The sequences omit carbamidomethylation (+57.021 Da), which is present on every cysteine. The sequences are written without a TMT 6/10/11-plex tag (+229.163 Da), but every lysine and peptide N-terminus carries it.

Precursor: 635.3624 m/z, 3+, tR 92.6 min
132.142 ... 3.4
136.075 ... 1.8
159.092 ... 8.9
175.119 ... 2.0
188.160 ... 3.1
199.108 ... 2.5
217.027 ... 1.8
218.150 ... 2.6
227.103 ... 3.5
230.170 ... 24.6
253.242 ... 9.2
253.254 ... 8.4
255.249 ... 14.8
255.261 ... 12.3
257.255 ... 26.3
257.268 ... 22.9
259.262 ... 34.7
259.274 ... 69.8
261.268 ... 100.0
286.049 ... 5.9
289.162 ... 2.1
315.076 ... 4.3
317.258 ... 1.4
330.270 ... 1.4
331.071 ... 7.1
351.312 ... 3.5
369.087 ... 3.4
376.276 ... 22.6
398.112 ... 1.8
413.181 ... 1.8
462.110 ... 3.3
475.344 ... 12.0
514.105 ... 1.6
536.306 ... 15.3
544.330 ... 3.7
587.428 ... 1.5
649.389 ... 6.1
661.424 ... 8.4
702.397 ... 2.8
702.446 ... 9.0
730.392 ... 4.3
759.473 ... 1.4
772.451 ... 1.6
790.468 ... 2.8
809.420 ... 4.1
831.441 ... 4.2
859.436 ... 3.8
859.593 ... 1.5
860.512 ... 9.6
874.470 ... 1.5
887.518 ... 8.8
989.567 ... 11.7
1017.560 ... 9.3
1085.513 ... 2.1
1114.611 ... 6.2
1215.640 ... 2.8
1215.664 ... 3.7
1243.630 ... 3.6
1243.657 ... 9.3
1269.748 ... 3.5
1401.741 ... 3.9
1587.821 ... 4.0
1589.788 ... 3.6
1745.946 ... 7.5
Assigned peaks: y1 376.276, y2 475.344, y3 661.424, y4 790.468, y5 887.518, b1 587.428, b3 759.473, b5 1017.560, b6 1114.611, b7 1243.657, y4-H2O 772.451, a5 989.567, a7 1215.664, imm W 159.092, cleaved tag 230.170
Peptide: KDGEEPEWVK
Match probability: 99%
Mods: only the fixed ones
Chemical formula: C78[13C]12H141N16[15N]3O25
Error: -0.3 ppm
Backbone bonds with an ion: 7 of 9
Protein: Reticulocalbin-3 (MGAL_10B092212B, A0A8B6GTM1)
Protein positions: 227-236
Specificity: one end was not made by the enzyme
Order taken from the database: D2-G3

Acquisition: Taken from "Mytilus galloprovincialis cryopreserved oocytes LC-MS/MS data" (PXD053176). This one is from Mytilus galloprovincialis. The sample: material: oocytes; multiplexed conditions: seawater control, DMSO 1.5 M, ethylene glycol 1.5 M, each cryoprotectant with flash freezing or monitored slow freezing; fraction: 4. The proteins were cleaved with trypsin. These spectra were measured on LTQ Orbitrap Elite.